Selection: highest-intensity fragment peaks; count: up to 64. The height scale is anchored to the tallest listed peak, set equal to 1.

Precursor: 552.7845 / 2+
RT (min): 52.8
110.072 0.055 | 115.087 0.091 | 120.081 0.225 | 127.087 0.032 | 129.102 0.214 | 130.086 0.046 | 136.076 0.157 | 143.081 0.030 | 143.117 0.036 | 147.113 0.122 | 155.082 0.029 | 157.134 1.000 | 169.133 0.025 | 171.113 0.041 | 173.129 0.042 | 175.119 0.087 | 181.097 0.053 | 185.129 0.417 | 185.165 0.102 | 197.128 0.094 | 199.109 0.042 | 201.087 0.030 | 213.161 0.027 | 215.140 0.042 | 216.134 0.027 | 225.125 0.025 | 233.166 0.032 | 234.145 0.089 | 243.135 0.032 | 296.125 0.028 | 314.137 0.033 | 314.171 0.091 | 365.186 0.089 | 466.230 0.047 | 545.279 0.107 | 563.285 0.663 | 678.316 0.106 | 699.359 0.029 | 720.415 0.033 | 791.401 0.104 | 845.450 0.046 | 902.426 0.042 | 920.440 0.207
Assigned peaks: 147.113 y1 +K; 234.145 y2 +S; 365.186 y3 +M; 466.230 y4 +T; 563.285 y5 +P; 678.316 y6 +D; 791.401 y7 +L; 920.440 y8 +E; 185.129 b2 +AI; 314.171 b3 +E; 129.102 y1-H2O; 130.086 y1-NH3; 216.134 y2-H2O; 545.279 y5-H2O; 902.426 y8-H2O; 157.134 a2; 171.113 PT-CO internal; 181.097 PT-H2O internal; 199.109 PT internal; 215.140 IE-CO internal; 225.125 IE-H2O internal; 243.135 IE internal; 296.125 DPT-H2O internal; 314.137 DPT internal
Top candidate: AIELDPTMSK - 99%
Modifications: none
Monoisotopic mass: 1103.5533 Da
Matched intensity: 75%
Cleavages seen: 8 of 9
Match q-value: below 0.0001
Residues whose order the peaks leave open: A1-I2

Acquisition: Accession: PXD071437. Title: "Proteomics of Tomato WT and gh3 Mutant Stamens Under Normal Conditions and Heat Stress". The analysed material came from Solanum lycopersicum. Experimental condition: strain: Micro-Tom; material: stamens from 10 mm floral buds. Proteins were proteolysed with trypsin. Tandem mass spectra were obtained on Q Exactive.